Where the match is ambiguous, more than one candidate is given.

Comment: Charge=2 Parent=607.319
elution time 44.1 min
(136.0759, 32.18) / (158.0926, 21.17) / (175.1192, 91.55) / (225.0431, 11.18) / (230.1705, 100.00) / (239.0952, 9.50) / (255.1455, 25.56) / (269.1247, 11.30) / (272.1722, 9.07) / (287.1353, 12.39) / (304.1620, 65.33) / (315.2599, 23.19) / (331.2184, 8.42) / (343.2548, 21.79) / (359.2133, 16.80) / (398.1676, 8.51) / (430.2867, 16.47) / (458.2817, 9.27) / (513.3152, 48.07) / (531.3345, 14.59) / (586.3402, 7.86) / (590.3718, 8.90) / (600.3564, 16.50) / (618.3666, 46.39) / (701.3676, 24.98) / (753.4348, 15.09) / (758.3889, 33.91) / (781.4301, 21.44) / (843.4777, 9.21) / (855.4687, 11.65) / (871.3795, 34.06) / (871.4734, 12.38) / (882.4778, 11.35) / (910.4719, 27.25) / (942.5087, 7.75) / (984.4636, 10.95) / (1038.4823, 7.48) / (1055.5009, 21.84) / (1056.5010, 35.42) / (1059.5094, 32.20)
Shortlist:
* [TMT6plex]-ISTSYEER - 0.99
Mods: a TMT 6/10/11-plex tag on the N-terminus
Calculated monoisotopic mass: 1212.6189 Da
Backbone bonds with an ion: 7 of 7
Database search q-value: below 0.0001
Protein: WD repeat-containing protein 7 (Wdr7, Q920I9)
Neutral mass: 1212.623 Da
Residues whose order the peaks leave open: none
Fragment ions:
(136.0759, 32.18) "Imm-Y" / (158.0926, 21.17) "y1-NH3" / (175.1192, 91.55) "y1" / (225.0431, 11.18) "n/a" / (230.1705, 100.00) "tag ion" / (239.0952, 9.50) "n/a" / (255.1455, 25.56) "n/a" / (269.1247, 11.30) "n/a" / (272.1722, 9.07) "n/a" / (287.1353, 12.39) "y2-NH3" / (304.1620, 65.33) "y2" / (315.2599, 23.19) "a1" / (331.2184, 8.42) "n/a" / (343.2548, 21.79) "b1" / (359.2133, 16.80) "n/a" / (398.1676, 8.51) "n/a" / (430.2867, 16.47) "b2" / (458.2817, 9.27) "n/a" / (513.3152, 48.07) "n/a" / (531.3345, 14.59) "b3" / (586.3402, 7.86) "n/a" / (590.3718, 8.90) "a4" / (600.3564, 16.50) "b4-H2O" / (618.3666, 46.39) "b4" / (701.3676, 24.98) "n/a" / (753.4348, 15.09) "a5" / (758.3889, 33.91) "n/a" / (781.4301, 21.44) "b5" / (843.4777, 9.21) "n/a" / (855.4687, 11.65) "n/a" / (871.3795, 34.06) "y7" / (871.4734, 12.38) "n/a" / (882.4778, 11.35) "a6" / (910.4719, 27.25) "b6" / (942.5087, 7.75) "n/a" / (984.4636, 10.95) "n/a" / (1038.4823, 7.48) "n/a" / (1055.5009, 21.84) "n/a" / (1056.5010, 35.42) "n/a" / (1059.5094, 32.20) "n/a"

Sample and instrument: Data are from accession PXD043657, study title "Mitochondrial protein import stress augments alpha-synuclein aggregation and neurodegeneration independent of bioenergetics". The sample was obtained from Mus musculus. The sample: material: spinal cord, Triton X-100 insoluble fraction; extract: 0.5% Triton X-100 insoluble fraction. Peptides were produced with trypsin as the protease. The data come from Orbitrap Fusion Lumos.